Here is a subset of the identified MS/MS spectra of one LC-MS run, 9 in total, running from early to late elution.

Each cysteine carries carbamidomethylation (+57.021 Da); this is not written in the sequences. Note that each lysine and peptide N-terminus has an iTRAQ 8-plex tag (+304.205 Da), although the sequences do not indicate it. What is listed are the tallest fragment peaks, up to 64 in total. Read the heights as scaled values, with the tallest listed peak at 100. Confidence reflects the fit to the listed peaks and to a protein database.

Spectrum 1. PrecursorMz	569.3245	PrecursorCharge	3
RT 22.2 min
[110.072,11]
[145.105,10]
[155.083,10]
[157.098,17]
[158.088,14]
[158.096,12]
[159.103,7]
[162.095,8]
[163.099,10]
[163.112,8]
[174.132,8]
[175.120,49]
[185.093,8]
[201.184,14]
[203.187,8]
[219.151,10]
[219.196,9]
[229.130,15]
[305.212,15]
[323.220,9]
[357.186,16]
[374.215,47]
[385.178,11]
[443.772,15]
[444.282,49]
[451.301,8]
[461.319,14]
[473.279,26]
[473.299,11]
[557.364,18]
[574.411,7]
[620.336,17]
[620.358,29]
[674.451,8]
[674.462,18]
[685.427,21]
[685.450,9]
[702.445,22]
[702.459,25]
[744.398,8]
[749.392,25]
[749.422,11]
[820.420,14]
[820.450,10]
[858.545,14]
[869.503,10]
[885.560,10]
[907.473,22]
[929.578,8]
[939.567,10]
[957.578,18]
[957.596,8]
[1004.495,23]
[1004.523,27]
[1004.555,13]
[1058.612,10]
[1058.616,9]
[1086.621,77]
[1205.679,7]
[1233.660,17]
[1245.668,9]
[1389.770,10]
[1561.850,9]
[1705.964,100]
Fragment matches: 175.120 -> y1; 159.103 -> y3++; 374.215 -> y4; 473.279 -> y5; 620.358 -> y6; 749.392 -> y7; 820.420 -> y8; 907.473 -> y9; 1004.523 -> y10; 1245.668 -> y12; 461.319 -> b1; 702.459 -> b3; 443.772 -> b5++; 957.578 -> b6; 1086.621 -> b7; 1389.770 -> b10; 229.130 -> y2-NH3; 357.186 -> y4-NH3; 557.364 -> b2-NH3; 685.427 -> b3-NH3; 869.503 -> b5-NH3; 939.567 -> b6-H2O; 674.462 -> a3; 1705.964 -> parent; 157.098 -> internal-VG; 185.093 -> internal-PS; 305.212 -> cleaved tag
Top hit: RLQPSAEFVGAAR (very strong)
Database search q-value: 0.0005; From protein: 2'-5' oligoadenylate synthase (OAS3, A0ABI7XW00); Residues: 18-30; Organism: Felis catus

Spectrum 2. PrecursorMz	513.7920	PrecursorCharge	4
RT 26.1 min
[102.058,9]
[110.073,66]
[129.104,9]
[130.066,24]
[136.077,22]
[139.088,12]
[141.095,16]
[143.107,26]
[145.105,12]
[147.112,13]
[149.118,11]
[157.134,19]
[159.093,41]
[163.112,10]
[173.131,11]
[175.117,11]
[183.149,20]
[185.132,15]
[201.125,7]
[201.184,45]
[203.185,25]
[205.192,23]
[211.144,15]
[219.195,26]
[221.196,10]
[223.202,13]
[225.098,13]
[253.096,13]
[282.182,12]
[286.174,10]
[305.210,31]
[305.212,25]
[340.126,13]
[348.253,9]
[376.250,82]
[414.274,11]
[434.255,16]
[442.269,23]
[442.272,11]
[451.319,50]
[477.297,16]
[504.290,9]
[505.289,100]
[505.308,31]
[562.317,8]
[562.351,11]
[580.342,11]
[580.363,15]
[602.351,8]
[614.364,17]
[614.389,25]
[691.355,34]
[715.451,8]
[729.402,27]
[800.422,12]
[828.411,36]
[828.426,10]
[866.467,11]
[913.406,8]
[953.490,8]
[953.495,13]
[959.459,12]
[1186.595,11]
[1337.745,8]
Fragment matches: 451.319 -> y1; 614.389 -> y2; 729.402 -> y3; 866.467 -> y4; 953.495 -> y5; 1337.745 -> y9; 376.250 -> b1; 505.289 -> b2; 602.351 -> b3; 348.253 -> a1; 477.297 -> a2; 282.182 -> internal-PLA; 286.174 -> internal-ALT; 340.126 -> internal-SHD; 110.073 -> Imm-H; 136.077 -> Imm-Y; 305.212 -> cleaved tag
Top hit: AEPLALTVSHDYK (very strong)
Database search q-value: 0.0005; From protein: Vitellogenin domain-containing protein (APOB, A0ABI7X5H2); Residues: 1930-1942; Organism: Felis catus

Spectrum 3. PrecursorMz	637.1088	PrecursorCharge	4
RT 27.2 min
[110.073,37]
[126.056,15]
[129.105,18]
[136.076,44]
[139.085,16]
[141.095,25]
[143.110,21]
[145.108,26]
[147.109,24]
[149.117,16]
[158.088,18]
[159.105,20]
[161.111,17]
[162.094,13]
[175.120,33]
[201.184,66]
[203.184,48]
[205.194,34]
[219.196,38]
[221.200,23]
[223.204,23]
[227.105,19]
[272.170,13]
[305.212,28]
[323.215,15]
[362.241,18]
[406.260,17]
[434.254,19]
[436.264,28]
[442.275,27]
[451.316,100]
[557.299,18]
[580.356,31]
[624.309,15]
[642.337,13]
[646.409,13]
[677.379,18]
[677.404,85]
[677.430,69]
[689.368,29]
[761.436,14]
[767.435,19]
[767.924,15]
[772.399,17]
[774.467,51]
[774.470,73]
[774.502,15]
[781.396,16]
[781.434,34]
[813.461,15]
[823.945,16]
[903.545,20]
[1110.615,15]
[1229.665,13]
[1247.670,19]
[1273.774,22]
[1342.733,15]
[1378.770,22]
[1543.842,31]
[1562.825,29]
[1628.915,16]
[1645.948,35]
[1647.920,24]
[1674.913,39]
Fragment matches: 451.316 -> y1; 580.356 -> y2; 677.404 -> y3; 774.467 -> y4; 436.264 -> y5++; 406.260 -> b1; 689.368 -> b9++; 781.434 -> b11++; 1674.913 -> b12; 1543.842 -> b11-H2O; 772.399 -> b11-H2O++; 305.212 -> cleaved tag
Top hit: TMNITQIRDPSLPPPEK (very strong)
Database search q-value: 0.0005; From protein: Dihydropyrimidine dehydrogenase [NADP(+)] (DPYD, A0ABI7YEE6); Residues: 165-181; Organism: Felis catus

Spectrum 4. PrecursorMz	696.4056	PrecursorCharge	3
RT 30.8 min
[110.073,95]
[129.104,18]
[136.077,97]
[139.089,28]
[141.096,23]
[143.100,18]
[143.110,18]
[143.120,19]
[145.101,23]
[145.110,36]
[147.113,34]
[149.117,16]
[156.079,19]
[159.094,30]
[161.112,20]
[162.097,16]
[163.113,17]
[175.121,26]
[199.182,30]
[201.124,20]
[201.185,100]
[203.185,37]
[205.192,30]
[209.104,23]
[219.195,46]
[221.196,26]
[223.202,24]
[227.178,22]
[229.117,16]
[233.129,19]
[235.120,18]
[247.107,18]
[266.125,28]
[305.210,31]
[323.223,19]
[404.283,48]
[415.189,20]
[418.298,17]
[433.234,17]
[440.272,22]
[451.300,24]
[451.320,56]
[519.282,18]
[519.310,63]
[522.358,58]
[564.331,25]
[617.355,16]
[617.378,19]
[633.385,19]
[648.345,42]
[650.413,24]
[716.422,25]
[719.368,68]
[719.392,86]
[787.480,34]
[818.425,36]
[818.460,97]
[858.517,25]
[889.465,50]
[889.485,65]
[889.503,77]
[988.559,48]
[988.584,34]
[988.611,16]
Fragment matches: 451.320 -> y1; 522.358 -> y2; 650.413 -> y3; 787.480 -> y4; 858.517 -> y5; 404.283 -> b1; 519.310 -> b2; 648.345 -> b3; 719.392 -> b4; 818.460 -> b5; 889.485 -> b6; 988.559 -> b7; 633.385 -> y3-NH3; 110.073 -> Imm-H
Top hit: VDEAVAVLQAHQAK (very strong)
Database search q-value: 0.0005; From protein: Polyadenylate-binding protein (PABPC1, A0ABI7ZEA1); Residues: 607-620; Organism: Felis catus

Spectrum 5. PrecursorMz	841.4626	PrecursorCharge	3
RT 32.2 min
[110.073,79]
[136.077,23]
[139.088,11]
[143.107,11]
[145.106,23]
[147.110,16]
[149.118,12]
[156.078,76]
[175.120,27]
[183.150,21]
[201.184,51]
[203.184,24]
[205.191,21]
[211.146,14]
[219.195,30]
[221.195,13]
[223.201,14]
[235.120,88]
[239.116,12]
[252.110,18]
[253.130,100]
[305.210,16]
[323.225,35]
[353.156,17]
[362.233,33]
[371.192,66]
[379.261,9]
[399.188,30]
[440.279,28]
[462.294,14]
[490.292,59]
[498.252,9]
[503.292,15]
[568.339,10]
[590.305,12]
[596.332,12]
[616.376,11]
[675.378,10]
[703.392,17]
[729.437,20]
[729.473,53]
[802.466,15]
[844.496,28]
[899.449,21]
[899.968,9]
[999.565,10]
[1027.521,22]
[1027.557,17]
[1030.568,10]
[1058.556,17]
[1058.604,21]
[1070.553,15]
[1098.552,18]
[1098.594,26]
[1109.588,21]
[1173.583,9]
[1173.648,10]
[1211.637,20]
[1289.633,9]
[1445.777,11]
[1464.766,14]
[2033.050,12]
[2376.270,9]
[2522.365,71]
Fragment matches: 175.120 -> y1; 503.292 -> y4; 616.376 -> y5; 729.473 -> y6; 844.496 -> y7; 1058.604 -> y9; 2033.050 -> y15; 362.233 -> b1; 490.292 -> b2; 675.378 -> b7++; 1464.766 -> b8; 1109.588 -> b15-NH3++; 462.294 -> a2; 2522.365 -> parent; 305.210 -> cleaved tag
Top hit: GQPSNKEDVDDLLSQLR (very strong)
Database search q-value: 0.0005; From protein: Nucleoprotein TPR (TPR, A0ABI7WAT2); Residues: 1062-1078; Organism: Felis catus

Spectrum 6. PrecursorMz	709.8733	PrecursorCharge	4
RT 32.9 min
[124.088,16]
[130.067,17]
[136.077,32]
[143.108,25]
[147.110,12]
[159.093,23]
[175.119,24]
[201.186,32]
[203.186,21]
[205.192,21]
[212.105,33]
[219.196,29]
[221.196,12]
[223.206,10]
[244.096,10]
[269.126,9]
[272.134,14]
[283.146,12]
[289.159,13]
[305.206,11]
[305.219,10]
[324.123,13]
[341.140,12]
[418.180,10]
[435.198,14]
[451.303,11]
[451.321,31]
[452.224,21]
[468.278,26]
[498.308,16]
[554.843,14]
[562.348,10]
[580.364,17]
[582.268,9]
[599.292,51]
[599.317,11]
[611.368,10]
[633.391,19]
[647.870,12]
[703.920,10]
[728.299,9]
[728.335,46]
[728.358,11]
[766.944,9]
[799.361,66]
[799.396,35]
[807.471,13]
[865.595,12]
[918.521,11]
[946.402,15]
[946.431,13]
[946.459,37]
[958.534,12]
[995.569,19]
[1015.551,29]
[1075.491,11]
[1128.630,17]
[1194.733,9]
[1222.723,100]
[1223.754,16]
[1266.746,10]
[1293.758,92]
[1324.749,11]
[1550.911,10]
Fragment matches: 175.119 -> y1; 289.159 -> y2; 452.224 -> y3; 599.292 -> y4; 728.335 -> y5; 799.361 -> y6; 946.431 -> y7; 1075.491 -> y8; 498.308 -> b3++; 554.843 -> b4++; 1222.723 -> b5; 1293.758 -> b6; 703.920 -> b7++; 1550.911 -> b9; 272.134 -> y2-NH3; 435.198 -> y3-NH3; 582.268 -> y4-NH3; 766.944 -> b9-H2O++; 1194.733 -> a5; 269.126 -> internal-GPN; 136.077 -> Imm-Y
Top hit: KEELNAISGPNEFAEFYNR (very strong)
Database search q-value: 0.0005; From protein: Matrin-type domain-containing protein (SF3A3, A0ABI8AKW4); Residues: 69-87; Organism: Felis catus

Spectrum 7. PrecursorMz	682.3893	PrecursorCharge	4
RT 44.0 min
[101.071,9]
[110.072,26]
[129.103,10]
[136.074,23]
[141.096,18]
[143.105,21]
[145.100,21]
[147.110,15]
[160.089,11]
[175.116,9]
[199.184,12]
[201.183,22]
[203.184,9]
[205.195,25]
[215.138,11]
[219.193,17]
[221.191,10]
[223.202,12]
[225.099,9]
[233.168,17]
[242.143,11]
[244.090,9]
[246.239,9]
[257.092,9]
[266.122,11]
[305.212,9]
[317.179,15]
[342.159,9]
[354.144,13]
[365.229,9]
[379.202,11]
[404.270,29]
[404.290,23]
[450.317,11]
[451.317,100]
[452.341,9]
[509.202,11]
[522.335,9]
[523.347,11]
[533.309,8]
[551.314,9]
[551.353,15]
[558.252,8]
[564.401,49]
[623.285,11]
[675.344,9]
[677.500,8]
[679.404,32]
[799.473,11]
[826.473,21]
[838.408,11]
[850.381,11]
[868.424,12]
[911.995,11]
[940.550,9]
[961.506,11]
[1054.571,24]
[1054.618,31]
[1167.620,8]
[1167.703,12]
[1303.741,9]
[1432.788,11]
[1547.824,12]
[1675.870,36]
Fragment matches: 451.317 -> y1; 564.401 -> y2; 551.353 -> b2; 679.404 -> b3; 826.473 -> b4; 1432.788 -> b9; 1675.870 -> b11; 961.506 -> b13++; 523.347 -> a2; 101.071 -> Imm-Q; 110.072 -> Imm-H; 305.212 -> cleaved tag
Top hit: VFQFIDLHQNEFVQILK (very strong)
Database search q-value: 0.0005; From protein: Peptidase M20 dimerisation domain-containing protein (CNDP1, A0ABI7X591); Residues: 15-31; Organism: Felis catus

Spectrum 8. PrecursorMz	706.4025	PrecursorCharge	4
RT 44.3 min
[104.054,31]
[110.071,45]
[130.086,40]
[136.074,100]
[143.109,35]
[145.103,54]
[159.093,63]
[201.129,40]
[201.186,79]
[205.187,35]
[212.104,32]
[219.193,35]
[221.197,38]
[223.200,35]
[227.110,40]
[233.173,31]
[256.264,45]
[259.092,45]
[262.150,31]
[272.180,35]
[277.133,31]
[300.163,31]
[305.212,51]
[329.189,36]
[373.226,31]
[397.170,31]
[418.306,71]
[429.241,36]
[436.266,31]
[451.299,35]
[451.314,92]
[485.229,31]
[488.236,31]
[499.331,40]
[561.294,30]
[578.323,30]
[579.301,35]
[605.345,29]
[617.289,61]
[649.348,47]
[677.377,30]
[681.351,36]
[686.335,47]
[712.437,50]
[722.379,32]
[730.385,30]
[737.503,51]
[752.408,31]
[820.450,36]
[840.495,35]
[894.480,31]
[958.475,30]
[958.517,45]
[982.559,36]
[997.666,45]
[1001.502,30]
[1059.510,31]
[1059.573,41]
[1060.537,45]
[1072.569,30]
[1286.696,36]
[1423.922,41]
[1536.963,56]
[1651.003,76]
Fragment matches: 373.226 -> y3; 617.289 -> y5; 730.385 -> y6; 958.475 -> y8; 737.503 -> b1; 997.666 -> b3; 499.331 -> b3++; 712.437 -> b7++; 1536.963 -> b8; 1651.003 -> b9; 305.212 -> cleaved tag
Top hit: KIFPSLELNITDLLEDTPR (very strong)
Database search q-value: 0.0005; From protein: Ubiquitin carboxyl-terminal hydrolase CYLD (CYLD, A0A2I2UEI7); Residues: 765-783; Organism: Felis catus

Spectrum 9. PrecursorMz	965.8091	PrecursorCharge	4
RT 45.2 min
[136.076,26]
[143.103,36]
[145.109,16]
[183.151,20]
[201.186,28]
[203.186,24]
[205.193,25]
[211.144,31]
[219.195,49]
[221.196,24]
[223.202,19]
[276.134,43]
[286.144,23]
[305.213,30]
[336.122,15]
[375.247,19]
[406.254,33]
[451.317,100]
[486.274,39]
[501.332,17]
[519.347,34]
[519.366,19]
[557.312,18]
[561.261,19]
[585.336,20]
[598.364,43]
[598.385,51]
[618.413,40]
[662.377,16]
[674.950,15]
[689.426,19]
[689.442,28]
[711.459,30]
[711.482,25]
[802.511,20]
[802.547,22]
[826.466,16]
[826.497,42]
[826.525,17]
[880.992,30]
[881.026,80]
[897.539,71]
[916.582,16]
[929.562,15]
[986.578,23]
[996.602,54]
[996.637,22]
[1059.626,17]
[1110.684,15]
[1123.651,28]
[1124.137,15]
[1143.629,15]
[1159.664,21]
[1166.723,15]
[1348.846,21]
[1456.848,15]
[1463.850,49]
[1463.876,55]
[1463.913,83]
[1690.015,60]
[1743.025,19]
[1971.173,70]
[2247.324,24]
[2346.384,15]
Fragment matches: 451.317 -> y1; 598.385 -> y2; 711.459 -> y3; 826.497 -> y4; 897.539 -> y5; 996.602 -> y6; 1166.723 -> y8; 406.254 -> b1; 519.347 -> b2; 618.413 -> b3; 689.442 -> b4; 802.547 -> b5; 916.582 -> b6; 674.950 -> b7++; 1463.913 -> b8; 1690.015 -> b10; 881.026 -> b11++; 929.562 -> b12++; 1971.173 -> b13; 1059.626 -> b14++; 1123.651 -> b15++; 501.332 -> b2-H2O; 1743.025 -> b11-H2O; 183.151 -> internal-PI-CO; 211.144 -> internal-PI; 276.134 -> internal-FQ; 336.122 -> internal-DYG; 486.274 -> internal-PIFQ; 662.377 -> internal-NKD; 136.076 -> Imm-Y; 305.213 -> cleaved tag
Top hit: TIVAINKDPEAPIFQVADYGIVADLFK (very strong)
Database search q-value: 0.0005; From protein: Electron transfer flavoprotein subunit alpha, mitochondrial (ETFA, A0ABI7Y222); Residues: 380-406; Organism: Felis catus

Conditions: Species: Felis catus. Cats were orally infected with Toxoplasma gondii PRU cysts or given PBS, and six organs were harvested on day 7 post-infection. iTRAQ 8-plex proteomics compared infected and control cats in each organ. Experimental condition: time: 7 days post-infection. The protease here was trypsin. Spectra from TripleTOF 5600.